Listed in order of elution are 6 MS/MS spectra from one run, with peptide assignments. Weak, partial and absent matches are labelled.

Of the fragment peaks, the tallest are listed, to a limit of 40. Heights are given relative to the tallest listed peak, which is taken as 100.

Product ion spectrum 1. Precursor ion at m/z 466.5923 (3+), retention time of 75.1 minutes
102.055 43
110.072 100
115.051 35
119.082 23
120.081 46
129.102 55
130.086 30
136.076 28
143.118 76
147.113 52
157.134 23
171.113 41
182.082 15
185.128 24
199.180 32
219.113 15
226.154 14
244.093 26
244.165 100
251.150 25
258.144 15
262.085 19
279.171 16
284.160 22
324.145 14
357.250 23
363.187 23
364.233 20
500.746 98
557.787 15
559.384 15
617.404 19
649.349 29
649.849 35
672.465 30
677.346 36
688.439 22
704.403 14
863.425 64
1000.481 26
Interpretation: VALIHWSNLSEK picked at isotope +1 (prob. 99%)
Monoisotopic mass: 1395.7510 Da
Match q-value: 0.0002
Fragment assignments:
110.07: imm. H
500.75: y8++
143.12: a2
863.43: y7
129.10: y1-H2O
147.11: y1
102.06: imm. E
171.11: b2
677.35: y6
649.85: y11++ 13C
130.09: y1-NH3
649.35: y11++
1000.48: y8
251.15: int IH
185.13: int AL
157.13: int AL-CO
363.19: y3
364.23: int LIH
258.14: y2-H2O
324.15: int HW

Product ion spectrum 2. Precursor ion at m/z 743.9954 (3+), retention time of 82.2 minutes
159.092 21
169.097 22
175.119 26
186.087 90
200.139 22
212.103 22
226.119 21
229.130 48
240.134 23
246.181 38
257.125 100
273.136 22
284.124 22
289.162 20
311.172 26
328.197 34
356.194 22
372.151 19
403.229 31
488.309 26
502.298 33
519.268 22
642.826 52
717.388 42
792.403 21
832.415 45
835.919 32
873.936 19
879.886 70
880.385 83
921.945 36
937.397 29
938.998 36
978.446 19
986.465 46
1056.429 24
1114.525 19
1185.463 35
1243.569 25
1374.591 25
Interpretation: GGAAVDPASEMEDDC[+57.0215]HVLEVK picked at isotope +1 (prob. 90%)
Monoisotopic mass: 2227.9725 Da
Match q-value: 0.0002
From protein: Poly [ADP-ribose] polymerase (NEMVEDRAFT_v1g88355, A7RNW1)
Fragment assignments:
257.13: b4
186.09: b3
880.39: y15++ 13C
879.89: y15++
229.13: a4
246.18: y2
328.20: a5
937.40: y16++
488.31: y4
1374.59: y11
1243.57: y10
356.19: b5
284.12: int DPA
1114.53: y9

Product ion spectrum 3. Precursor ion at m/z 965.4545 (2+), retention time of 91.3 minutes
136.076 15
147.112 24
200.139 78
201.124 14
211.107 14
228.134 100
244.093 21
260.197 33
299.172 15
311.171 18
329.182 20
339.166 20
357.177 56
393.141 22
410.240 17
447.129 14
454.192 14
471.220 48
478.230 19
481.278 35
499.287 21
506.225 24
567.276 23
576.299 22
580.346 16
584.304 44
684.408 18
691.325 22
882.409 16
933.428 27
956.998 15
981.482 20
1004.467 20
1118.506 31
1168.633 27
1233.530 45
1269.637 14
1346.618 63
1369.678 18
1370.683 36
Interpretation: DGC[+57.0215]NITSSIVC[+57.0215]NNAYIK picked at isotope +1 (prob. 80%)
Fragment assignments:
1370.68: y12 13C
260.20: y2
147.11: y1
981.48: y8
1369.68: y12
882.41: y7
136.08: imm. Y
447.13: b4

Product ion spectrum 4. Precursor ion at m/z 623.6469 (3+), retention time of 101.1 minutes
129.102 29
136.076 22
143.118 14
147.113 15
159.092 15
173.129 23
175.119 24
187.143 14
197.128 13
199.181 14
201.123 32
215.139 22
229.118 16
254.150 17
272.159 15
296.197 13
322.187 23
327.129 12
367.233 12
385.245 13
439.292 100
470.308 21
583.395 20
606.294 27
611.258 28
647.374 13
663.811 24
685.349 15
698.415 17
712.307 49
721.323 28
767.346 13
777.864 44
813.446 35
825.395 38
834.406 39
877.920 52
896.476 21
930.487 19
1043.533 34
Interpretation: ISLLDDTELTC[+57.0215]EFRR picked at isotope +1 (prob. 99%)
Monoisotopic mass: 1866.9146 Da
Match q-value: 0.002
From protein: FERM domain-containing protein (NEMVEDRAFT_v1g126053, A7SPH7)
Fragment assignments:
877.92: y14++
777.86: y12++
834.41: y13++
825.40: y13-H2O++
201.12: b2
721.32: y11++
606.29: y9++
663.81: y10++
175.12: y1
173.13: a2
296.20: b3-H2O

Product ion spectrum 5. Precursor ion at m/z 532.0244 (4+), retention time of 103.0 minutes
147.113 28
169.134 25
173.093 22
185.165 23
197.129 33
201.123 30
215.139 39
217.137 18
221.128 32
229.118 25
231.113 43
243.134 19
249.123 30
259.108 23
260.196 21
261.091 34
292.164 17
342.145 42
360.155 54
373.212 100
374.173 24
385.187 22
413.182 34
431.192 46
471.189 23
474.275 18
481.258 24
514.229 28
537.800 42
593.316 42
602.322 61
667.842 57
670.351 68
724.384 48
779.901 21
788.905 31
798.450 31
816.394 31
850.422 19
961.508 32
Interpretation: EFTAVELMELYKGESHLK picked at isotope +1 (prob. 99%)
Monoisotopic mass: 2123.0609 Da
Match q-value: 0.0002
From protein: Phenylalanine--tRNA ligase beta subunit (NEMVEDRAFT_v1g188942, A7SEN4)
Fragment assignments:
670.35: y6
602.32: y10++
667.84: y11++
360.16: b3-H2O
724.38: y12++
431.19: b4-H2O
593.32: y10-H2O++
537.80: y9++
215.14: int EL-CO
261.09: int ME
961.51: y8
798.45: y7
788.91: y13++
201.12: int VE-CO
249.12: a2
147.11: y1
229.12: int VE
374.17: int ELM
481.26: y8++
259.11: b2-H2O
173.09: int TA
779.90: y13-H2O++
260.20: y2
243.13: int EL
292.16: int YK

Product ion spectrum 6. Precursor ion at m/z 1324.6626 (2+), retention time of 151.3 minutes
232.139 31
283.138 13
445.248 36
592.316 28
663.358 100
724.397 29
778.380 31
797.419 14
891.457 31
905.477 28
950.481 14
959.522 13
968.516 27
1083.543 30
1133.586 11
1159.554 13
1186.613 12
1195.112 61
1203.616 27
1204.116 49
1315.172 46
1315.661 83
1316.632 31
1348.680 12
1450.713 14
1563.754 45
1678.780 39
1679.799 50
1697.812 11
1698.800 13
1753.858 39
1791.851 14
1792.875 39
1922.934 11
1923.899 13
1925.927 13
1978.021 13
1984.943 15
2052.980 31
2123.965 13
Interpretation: KAGGPIAEMLDNTSQEILDAFNVGR picked at isotope +2 (prob. 80%)
Fragment assignments:
663.36: y6
1563.75: y14
1678.78: y15
445.25: y4
778.38: y7
232.14: y2
891.46: y8
1083.54: b11
724.40: b8
592.32: y5
968.52: b10
1791.85: y16
283.14: int AGGP
1348.68: y12
1133.59: y10
1922.93: y17

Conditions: The biological source of the sample is Nematostella vectensis. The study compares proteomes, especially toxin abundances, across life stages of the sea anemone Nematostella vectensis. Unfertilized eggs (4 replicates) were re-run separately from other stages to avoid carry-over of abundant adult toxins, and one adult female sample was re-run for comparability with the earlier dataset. Digested with trypsin. Instrument: Q Exactive (fragmentation by HCD).